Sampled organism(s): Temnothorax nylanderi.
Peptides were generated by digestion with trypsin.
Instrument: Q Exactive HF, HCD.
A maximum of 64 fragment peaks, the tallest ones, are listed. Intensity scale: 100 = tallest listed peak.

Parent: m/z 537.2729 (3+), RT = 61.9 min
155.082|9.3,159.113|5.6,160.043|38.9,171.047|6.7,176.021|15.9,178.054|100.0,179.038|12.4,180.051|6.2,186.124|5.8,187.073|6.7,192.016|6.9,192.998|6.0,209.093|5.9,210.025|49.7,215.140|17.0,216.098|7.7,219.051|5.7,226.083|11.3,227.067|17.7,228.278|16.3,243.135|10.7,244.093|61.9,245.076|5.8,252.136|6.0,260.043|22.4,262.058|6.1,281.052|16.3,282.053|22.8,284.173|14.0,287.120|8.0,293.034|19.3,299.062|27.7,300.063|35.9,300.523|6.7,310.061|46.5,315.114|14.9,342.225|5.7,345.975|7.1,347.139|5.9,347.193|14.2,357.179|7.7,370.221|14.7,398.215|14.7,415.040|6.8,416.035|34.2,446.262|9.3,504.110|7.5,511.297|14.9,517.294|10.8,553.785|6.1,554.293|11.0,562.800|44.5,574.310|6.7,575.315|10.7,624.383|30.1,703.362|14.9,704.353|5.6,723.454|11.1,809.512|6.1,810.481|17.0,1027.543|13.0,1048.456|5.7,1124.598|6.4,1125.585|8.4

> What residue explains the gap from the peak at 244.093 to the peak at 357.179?
The peaks are 113.086 apart, matching leucine or isoleucine (L/I) with residue mass 113.084.

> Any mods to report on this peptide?
Modified: yes (carbamidomethylation on C7).

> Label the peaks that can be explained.
y2 +HK 284.173 | y3 +N 398.215 | y4 +L 511.297 | y5 +L 624.383 | y6 +V 723.454 | y7 +S 810.481 | y9 +GC[Carbamidomethyl] 1027.543 | y10 +P 1124.598 | y10++ 562.800 | b2 +DQ 244.093 | b3 +L 357.179 | y10-H2O++ 553.785 | y10-NH3++ 554.293 | b2-H2O 226.083 | b2-NH3 227.067 | a2 216.098 | int. PGC[Carbamidomethyl] 315.114 | int. C[Carbamidomethyl]SV 347.139

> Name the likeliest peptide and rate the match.
DQLEPGC[Carbamidomethyl]SVLLNHK (99%)

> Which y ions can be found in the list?
y2, y3, y4, y5, y6, y7, y9 and y10.

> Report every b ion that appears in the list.
b2 and b3.

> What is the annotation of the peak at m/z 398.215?
mz=398.215; ion=y3; description=the last 3 residues (NHK), charge 1+